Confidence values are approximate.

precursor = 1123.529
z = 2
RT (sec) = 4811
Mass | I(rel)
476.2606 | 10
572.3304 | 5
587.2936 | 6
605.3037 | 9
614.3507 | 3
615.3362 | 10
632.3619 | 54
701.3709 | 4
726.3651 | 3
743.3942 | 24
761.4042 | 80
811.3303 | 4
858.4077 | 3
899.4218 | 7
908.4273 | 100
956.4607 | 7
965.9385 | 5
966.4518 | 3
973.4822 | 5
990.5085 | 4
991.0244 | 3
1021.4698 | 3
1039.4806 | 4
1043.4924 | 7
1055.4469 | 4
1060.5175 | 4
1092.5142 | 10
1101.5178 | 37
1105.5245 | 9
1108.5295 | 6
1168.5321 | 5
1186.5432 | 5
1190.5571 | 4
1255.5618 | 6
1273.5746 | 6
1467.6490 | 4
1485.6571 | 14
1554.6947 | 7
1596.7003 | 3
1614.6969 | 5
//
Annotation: y5 632.3619; y6 +E 761.4042; y8 +PD 973.4822; y9 +S 1060.5175; y16^2 908.4273; y17^2 +D 965.9385; b10 1039.4806; b11 +F 1186.5432; b12 +S 1273.5746; b14 +PD 1485.6571; b15 +E 1614.6969; y5-NH3 615.3362; y6-H2O 743.3942; y8-NH3 956.4607; y9-NH3 1043.4924; y10-NH3 1190.5571; y14-NH3 1554.6947; y16-H2O^2 899.4218; b9-H2O 858.4077; b10-H2O 1021.4698; b11-H2O 1168.5321; b12-H2O 1255.5618; b14-H2O 1467.6490; b15-H2O 1596.7003
Candidate: TTLDMIGSGYFSPDEPGRFR, probability 90%
Modifications: none
Intensity explained: 76%
Bond coverage: 7 of 19
Measured neutral mass: 2245.043 Da

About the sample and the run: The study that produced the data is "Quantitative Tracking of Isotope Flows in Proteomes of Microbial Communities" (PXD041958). The study develops a proteomic stable isotope probing method that identifies and quantifies 15N incorporation into thousands of proteins from microbial community samples. It was validated with acid mine drainage biofilm standards of known 15N enrichment and then used to follow 15N flow from established into regrowing biofilms over time. These runs are repeat injections of one dynamic SIP sample at the first time point. Chemoautotrophic acid mine drainage biofilms grown in laboratory bioreactors with (15NH4)2SO4 as nitrogen source; whole-cell protein extract digested and analysed by LC-MS/MS on an LTQ Orbitrap Velos with Orbitrap MS2. The sample: organism: acid mine drainage microbial community; material: biofilm; time: time point 0; setting: laboratory bioreactor, 40 °C, aerobic. Digestion of the proteins employed trypsin. Spectra from LTQ Orbitrap Velos, fragmentation method CID.